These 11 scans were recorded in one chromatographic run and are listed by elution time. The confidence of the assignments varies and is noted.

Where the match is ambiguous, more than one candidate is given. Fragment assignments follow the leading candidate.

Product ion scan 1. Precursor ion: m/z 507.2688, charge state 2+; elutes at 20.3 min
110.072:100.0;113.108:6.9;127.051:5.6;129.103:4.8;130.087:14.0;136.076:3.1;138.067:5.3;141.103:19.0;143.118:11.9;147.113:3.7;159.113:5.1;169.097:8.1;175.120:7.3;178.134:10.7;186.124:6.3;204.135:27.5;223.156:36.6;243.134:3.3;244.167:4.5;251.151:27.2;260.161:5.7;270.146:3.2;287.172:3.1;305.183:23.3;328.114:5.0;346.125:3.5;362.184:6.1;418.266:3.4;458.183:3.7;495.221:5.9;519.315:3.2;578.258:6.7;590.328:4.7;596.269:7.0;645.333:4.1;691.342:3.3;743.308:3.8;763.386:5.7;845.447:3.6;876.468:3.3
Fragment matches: nothing assigned
Best candidate: unassigned

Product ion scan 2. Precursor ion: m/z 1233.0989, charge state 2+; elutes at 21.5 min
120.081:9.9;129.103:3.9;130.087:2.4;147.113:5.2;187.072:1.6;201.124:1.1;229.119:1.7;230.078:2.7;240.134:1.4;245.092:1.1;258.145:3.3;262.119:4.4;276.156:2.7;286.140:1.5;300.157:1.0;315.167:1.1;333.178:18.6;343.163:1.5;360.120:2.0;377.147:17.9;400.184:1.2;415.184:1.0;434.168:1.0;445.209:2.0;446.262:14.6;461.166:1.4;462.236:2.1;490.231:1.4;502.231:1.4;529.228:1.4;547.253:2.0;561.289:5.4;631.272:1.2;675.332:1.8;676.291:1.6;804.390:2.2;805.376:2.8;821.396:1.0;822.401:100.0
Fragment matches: nothing assigned
Best candidate: unknown

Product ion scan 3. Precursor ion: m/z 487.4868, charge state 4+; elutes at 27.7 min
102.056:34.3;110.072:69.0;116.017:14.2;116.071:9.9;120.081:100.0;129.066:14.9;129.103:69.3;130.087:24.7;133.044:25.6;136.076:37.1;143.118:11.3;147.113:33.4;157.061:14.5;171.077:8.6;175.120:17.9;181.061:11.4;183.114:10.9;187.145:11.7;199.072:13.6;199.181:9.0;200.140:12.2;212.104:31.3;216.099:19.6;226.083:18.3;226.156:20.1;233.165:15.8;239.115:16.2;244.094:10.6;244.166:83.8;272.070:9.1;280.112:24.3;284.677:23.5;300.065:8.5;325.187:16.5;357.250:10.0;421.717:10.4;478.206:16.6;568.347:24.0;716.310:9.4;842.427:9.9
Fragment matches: {"y1": 147.113, "y2": 244.166, "y3": 357.250, "y5": 568.347, "y5++": 284.677, "b2": 244.094, "y1-H2O": 129.103, "y1-NH3": 130.087, "y2-H2O": 226.156, "b2-H2O": 226.083, "a2": 216.099, "int. PN": 212.104, "int. TH": 239.115, "int. PNL": 325.187, "int. HKD(-h2o)D": 478.206, "imm(E)": 102.056, "imm(H)": 110.072, "imm(F)": 120.081, "imm(C(cam))": 133.044}
Best candidate: NEC(cam)FLTHKD(-h2o)DHPNLPK (0.15); or NEC(cam)FLTHKDD(-h2o)HPNLPK (0.15); or NE(-h2o)C(cam)FLTHKDDHPNLPK (0.05); or other (0.65)
The peaks do not settle the modification site.

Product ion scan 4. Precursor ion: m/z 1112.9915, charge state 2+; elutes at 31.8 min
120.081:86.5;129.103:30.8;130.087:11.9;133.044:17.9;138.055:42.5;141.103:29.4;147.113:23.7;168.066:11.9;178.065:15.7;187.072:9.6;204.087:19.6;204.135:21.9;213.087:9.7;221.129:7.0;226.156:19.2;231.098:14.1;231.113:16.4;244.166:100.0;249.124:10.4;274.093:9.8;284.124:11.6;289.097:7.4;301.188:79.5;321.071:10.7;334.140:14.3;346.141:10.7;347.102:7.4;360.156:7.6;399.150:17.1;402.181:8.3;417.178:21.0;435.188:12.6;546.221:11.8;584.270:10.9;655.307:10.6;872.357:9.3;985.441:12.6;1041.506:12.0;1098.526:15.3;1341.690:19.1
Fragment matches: {"y1": 147.113, "y2": 244.166, "y12": 1341.690, "b2": 187.072, "b3": 334.140, "b4": 435.188, "y1-H2O": 129.103, "y1-NH3": 130.087, "y2-H2O": 226.156, "b4-H2O": 417.178, "b5-H2O": 546.221, "int. PAD": 284.124, "int. AGC(cam)": 289.097, "int. PADD": 399.150, "int. AGC(cam)L": 402.181, "int. PADDK(cam)": 584.270, "int. PADDK(cam)A": 655.307, "imm(F)": 120.081, "imm(C(cam))": 133.044}
Best candidate: ADFTEC(cam)C(cam)PADDK(cam)AGC(cam)LIPK (0.20); or ADFTEC(cam)C(cam)PADD(cam)KAGC(cam)LIPK (0.10); or ADFTEC(cam)C(cam)PAD(cam)DKAGC(cam)LIPK (0.10); or other (0.60)
The peaks do not settle the modification site.

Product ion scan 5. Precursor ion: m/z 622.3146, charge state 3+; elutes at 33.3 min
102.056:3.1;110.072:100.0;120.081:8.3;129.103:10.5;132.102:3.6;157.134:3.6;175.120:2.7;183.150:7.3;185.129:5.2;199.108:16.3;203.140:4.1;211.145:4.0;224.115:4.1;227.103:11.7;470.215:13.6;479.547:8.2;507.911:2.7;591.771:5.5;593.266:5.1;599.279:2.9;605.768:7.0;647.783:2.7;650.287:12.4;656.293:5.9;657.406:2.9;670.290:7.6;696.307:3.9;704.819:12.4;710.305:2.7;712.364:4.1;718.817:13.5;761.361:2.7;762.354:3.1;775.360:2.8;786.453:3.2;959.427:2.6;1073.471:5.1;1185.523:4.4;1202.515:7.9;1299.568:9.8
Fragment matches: {"y1": 132.102, "y2": 203.140, "b2": 211.145, "b6": 712.364, "b13++": 775.360, "y2-H2O": 185.129, "a2": 183.150, "int. PESER": 599.279, "imm(E)": 102.056, "imm(H)": 110.072}
Best candidate: LPESERLPC(cam)SENHLAL (0.80); or other (0.20)

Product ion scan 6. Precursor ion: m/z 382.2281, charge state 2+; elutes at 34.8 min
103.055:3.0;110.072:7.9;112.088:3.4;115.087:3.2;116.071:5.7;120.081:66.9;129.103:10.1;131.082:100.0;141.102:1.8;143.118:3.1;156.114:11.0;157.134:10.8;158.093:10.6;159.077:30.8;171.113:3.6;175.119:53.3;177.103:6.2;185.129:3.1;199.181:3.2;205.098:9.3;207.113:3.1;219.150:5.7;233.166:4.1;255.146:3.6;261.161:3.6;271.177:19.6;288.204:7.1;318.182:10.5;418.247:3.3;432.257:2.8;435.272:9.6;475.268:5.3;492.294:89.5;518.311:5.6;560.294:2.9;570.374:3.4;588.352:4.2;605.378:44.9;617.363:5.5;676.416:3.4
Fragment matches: {"y1": 175.119, "y2": 288.204, "y3": 435.272, "y4": 492.294, "y5": 605.378, "y6": 676.416, "b2": 159.077, "y1-NH3": 158.093, "y2-NH3": 271.177, "y3-NH3": 418.247, "y4-NH3": 475.268, "y5-NH3": 588.352, "a2": 131.082, "int. LG-CO": 143.118, "int. AL-CO": 157.134, "int. LG": 171.113, "int. GF-CO": 177.103, "int. AL": 185.129, "int. GF": 205.098, "int. FL-CO": 233.166, "int. FL": 261.161, "int. LGF": 318.182, "imm(R-NH3)": 112.088, "imm(F)": 120.081}
Best candidate: SALGFLR (0.99)
Molecular formula: C35H58N10O9; Monoisotopic mass: 762.4388 Da; Order taken from the database: none

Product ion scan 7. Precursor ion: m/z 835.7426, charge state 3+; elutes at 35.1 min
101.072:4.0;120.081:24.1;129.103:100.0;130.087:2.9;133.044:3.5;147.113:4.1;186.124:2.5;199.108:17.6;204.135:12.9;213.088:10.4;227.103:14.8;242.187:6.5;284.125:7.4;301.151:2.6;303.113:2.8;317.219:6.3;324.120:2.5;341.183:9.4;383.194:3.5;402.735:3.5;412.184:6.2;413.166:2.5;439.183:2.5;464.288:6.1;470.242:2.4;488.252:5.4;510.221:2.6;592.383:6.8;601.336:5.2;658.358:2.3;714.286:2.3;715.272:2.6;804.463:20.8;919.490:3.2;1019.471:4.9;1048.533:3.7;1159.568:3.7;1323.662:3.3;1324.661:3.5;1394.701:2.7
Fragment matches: {"y1": 147.113, "y2": 204.135, "y3": 317.219, "y4": 464.288, "y5": 592.383, "y7": 804.463, "y7++": 402.735, "y8": 919.490, "y9": 1048.533, "y11": 1323.662, "y12": 1394.701, "y18++": 1019.471, "b2": 242.187, "y1-H2O": 129.103, "y1-NH3": 130.087, "y2-H2O": 186.124, "y10-NH3": 1159.568, "int. PDA": 284.125, "int. C(cam)AA": 303.113, "int. PDK": 341.183, "int. EPDA": 413.166, "int. PEPD": 439.183, "int. PDKF": 488.252, "int. PEPDA": 510.221, "int. PDKFL": 601.336, "int. PDKFLG": 658.358, "imm(Q)": 101.072, "imm(F)": 120.081, "imm(C(cam))": 133.044, "y11 isotope": 1324.661}
Best candidate: LKPEPDAQ(deam)C(cam)AAFQEDPDKFLGK (0.85); or LKPEPDAQC(cam)AAFQEDPDKFLGK picked at isotope +1 (0.05)
The extra dalton could be deamidation or an isotope peak.
Molecular formula: C111H169N27O37S; Monoisotopic mass: 2504.1893 Da; Order taken from the database: L1-K2, P3-E4, P5-A10, F12-Q13, P16-D17

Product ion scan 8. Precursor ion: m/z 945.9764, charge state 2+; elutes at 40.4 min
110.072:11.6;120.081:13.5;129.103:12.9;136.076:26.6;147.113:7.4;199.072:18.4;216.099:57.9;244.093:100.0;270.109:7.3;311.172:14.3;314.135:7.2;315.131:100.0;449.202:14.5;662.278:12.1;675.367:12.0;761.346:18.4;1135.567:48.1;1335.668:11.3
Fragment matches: {"y1": 147.113, "y6": 675.367, "y10": 1135.567, "b3": 244.093, "b4": 315.131, "y1-H2O": 129.103, "a3": 216.099, "int. PTD": 314.135, "int. PTDFSN": 662.278, "imm(F)": 120.081}
Best candidate: GGEALQSLPTDFSNVVEK (0.90)
Molecular formula: C82H131N21O30; Monoisotopic mass: 1889.9371 Da; Order taken from the database: G1-E3, L5-L8, P9-F12, S13-E17

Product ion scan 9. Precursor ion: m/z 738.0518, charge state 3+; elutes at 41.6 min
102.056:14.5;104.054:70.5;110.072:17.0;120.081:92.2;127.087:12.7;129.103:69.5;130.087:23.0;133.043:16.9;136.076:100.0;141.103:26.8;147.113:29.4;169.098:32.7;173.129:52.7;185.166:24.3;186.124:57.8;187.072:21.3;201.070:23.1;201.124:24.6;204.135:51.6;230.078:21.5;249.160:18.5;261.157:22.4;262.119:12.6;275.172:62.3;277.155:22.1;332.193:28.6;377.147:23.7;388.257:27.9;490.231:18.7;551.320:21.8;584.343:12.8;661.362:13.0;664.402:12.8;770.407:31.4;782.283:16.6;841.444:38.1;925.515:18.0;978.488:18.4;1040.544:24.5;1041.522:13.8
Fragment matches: {"y1": 147.113, "y2": 204.135, "y3": 275.172, "y4": 388.257, "y5": 551.320, "y6": 664.402, "y9": 925.515, "y10": 1040.544, "b5": 584.343, "b7": 770.407, "b8": 841.444, "y1-H2O": 129.103, "y1-NH3": 130.087, "y2-H2O": 186.124, "int. SL-CO": 173.129, "int. GE": 187.072, "int. SL": 201.124, "int. DGG": 230.078, "int. IY-CO": 249.160, "int. GGF": 262.119, "int. IY": 277.155, "int. DGGF": 377.147, "imm(E)": 102.056, "imm(M)": 104.054, "imm(F)": 120.081, "imm(Y)": 136.076}
Best candidate: (cam)-IVKGEADAMSLDGGFIYIAGK (0.65); or IVK(cam)GEADAMSLDGGFIYIAGK (0.05); or other (0.30)
The peaks do not settle the modification site.

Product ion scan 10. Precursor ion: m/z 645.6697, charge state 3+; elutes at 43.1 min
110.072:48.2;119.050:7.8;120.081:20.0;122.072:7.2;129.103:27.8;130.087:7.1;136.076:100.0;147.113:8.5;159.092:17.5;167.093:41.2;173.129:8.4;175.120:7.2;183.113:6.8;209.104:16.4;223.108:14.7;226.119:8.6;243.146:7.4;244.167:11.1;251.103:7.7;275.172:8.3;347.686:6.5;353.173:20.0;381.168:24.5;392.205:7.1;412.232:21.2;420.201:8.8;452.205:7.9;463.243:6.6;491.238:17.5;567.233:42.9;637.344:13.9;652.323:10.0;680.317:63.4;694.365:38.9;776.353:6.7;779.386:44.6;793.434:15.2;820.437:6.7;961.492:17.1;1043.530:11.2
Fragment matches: {"y1": 147.113, "y3": 275.172, "y4": 412.232, "y6": 637.344, "y7": 694.365, "y7++": 347.686, "y8": 793.434, "y10": 1043.530, "b2": 381.168, "b3": 452.205, "b4": 567.233, "b5": 680.317, "b6": 779.386, "y1-H2O": 129.103, "y1-NH3": 130.087, "b8-H2O": 961.492, "a1": 167.093, "a2": 353.173, "a5": 652.323, "int. HA": 209.104, "int. SY-CO": 223.108, "int. PQ": 226.119, "int. SY": 251.103, "int. GPQH": 420.201, "int. PQHAG": 491.238, "imm(H)": 110.072, "imm(Y)": 136.076, "imm(W)": 159.092}
Best candidate: (cam)-HWADLVLSYVGPQHAGK (0.45); or H(cam)WADLVLSYVGPQHAGK (0.30); or other (0.25)
The peaks do not settle the modification site.

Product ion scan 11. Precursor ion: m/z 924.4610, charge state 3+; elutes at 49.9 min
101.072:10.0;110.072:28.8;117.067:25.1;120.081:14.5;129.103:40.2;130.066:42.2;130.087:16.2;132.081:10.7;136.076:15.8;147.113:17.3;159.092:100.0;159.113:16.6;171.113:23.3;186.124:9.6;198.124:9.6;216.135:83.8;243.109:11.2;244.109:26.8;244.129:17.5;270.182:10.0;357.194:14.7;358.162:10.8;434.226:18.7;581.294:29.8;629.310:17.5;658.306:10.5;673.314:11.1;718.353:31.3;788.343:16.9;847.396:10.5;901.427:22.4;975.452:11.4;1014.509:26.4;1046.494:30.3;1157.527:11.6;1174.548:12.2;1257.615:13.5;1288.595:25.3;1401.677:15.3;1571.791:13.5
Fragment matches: {"y1": 147.113, "y4": 434.226, "y5": 581.294, "y6": 718.353, "y7": 847.396, "y8": 975.452, "y9": 1046.494, "y10": 1174.548, "y11": 1288.595, "y12": 1401.677, "y14": 1571.791, "b2": 244.129, "b6": 673.314, "b7": 788.343, "b8": 901.427, "b9": 1014.509, "b11": 1257.615, "b11++": 629.310, "y1-H2O": 129.103, "y1-NH3": 130.087, "y10-NH3": 1157.527, "a1": 117.067, "a2": 216.135, "int. GL": 171.113, "int. GK": 186.124, "int. NQ": 243.109, "int. WG": 244.109, "int. IWG": 357.194, "int. EDL": 358.162, "imm(Q)": 101.072, "imm(H)": 110.072, "imm(F)": 120.081, "imm(W)": 159.092}
Best candidate: (cam)-SVDGKEDLIWGLLNQAQEHFGTEK (0.70); or other (0.30)

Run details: Sampled organism(s): Equus caballus. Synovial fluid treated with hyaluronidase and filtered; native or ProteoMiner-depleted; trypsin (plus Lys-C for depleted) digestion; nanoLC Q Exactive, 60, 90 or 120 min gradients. Sample details: material: synovial fluid; extract: native (no depletion). The peptides result from digestion with trypsin. Data acquired on Q Exactive.